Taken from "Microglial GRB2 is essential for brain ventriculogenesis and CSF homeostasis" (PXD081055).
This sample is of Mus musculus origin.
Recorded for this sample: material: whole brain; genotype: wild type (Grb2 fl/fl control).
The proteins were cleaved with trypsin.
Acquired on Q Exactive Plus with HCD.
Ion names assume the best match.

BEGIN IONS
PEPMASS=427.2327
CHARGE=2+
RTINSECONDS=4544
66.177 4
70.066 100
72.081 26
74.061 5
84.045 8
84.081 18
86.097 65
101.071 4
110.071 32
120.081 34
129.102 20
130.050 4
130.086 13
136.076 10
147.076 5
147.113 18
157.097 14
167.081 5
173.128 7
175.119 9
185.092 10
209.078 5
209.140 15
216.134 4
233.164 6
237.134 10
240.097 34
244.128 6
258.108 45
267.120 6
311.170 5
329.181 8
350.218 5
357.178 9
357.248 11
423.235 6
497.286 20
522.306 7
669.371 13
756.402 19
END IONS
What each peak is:
| m/z | ion |
|---|---|
| 175.119 | y1 |
| 423.235 | y3 |
| 522.306 | y4 |
| 669.371 | y5 |
| 756.402 | y6 |
| 185.092 | b2 |
| 167.081 | b2-H2O |
| 157.097 | a2 |
| 70.066 | imm P |
| 72.081 | imm V |
| 74.061 | imm T |
| 120.081 | imm F |
Possible identities:
- PSFVTFR 90%
Modifications: none
Precursor mass error: +1.7 ppm
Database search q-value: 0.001
From protein: Plexin-A4 (Plxna4, Q80UG2)
Protein's organism: Mus musculus
Observed mass: 852.451 Da
Order not fixed by the main ion series: T5-F6